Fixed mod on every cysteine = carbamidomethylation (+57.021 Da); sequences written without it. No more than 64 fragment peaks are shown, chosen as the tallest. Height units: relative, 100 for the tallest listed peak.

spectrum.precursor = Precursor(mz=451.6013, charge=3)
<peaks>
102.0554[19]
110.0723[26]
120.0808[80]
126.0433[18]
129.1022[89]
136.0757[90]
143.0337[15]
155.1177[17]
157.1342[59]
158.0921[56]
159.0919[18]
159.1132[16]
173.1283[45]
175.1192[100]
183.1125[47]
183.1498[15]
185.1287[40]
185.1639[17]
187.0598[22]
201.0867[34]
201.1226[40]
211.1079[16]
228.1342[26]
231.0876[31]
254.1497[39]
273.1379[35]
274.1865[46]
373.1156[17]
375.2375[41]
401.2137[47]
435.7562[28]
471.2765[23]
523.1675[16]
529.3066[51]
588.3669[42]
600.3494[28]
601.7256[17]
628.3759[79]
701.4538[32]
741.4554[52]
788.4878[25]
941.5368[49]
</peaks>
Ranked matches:
* LNALAEIVKPER [99%]
PTMs: none; Mass error: -0.2 ppm; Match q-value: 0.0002; Precursor neutral mass: 1351.782 Da; Order not fixed by the main ion series: L1-N2, A3-L4, P10-E11
Peak annotations: immonium E 102.06, y1-NH3 158.09, y1 175.12, b2-NH3 211.11, b2 228.13, y3 401.21, y7²⁺ 435.76, y8²⁺ 471.28, y4 529.31, y5 628.38, y6 741.46, y8 941.54

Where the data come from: Cleavage enzyme: trypsin. Analysis was carried out on Orbitrap Fusion. Charge deconvolution was applied to those fragments whose charge was readable.